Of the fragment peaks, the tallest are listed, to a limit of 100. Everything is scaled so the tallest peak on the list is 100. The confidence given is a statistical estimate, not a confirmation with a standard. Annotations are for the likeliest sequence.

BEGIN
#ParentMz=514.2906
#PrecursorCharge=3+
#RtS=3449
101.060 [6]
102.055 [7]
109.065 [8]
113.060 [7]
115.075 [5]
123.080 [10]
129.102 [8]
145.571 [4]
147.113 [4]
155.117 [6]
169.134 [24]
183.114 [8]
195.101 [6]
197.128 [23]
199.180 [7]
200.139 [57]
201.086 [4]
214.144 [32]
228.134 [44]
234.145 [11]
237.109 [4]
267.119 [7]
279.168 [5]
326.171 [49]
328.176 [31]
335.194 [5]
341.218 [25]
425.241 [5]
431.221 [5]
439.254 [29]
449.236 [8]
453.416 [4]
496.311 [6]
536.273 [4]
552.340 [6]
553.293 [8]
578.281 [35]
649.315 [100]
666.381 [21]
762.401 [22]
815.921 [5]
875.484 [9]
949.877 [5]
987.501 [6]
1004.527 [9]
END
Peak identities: {"y1": 147.113, "y2": 234.145, "y3": 335.194, "y4": 449.236, "y5": 578.281, "y6": 649.315, "y7": 762.401, "y8": 875.484, "y9": 1004.527, "b2": 228.134, "b3": 341.218, "b6": 666.381, "y1-H2O": 129.102, "y2-NH3²⁺": 109.065, "y4-H2O": 431.221, "y9-NH3": 987.501, "a2": 200.139, "int PV-CO": 169.134, "int PV": 197.128, "int AE": 201.086, "int PVE": 326.171, "int IPVE": 439.254, "int PVELI": 552.340, "immonium E": 102.055}
ID: NIIPVELIAENTSK [almost certain, 99%]
Molecular formula: C68H117N17O23
Error: -0.6 ppm
Matched intensity: 75%
Backbone bonds with an ion: 11 of 13
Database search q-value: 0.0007
Protein match: Membrane protein (CD630_23370, Q185L0)
Location: 93-106
Measured neutral mass: 1539.850 Da
Order not shown by the fragments: N1-I2, P4-V5

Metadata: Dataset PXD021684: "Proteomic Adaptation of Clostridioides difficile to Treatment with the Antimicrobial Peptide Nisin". Sample organism: Clostridioides difficile 630. Recorded for this sample: strain: 630Δerm; genotype: wild type; material: cells; medium: brain heart infusion; treatment: none (control, before nisin); time: 0 min; extract: membrane fraction; method: Q Exactive, top10 DDA. The proteins were cleaved with trypsin. Fragmentation method: HCD.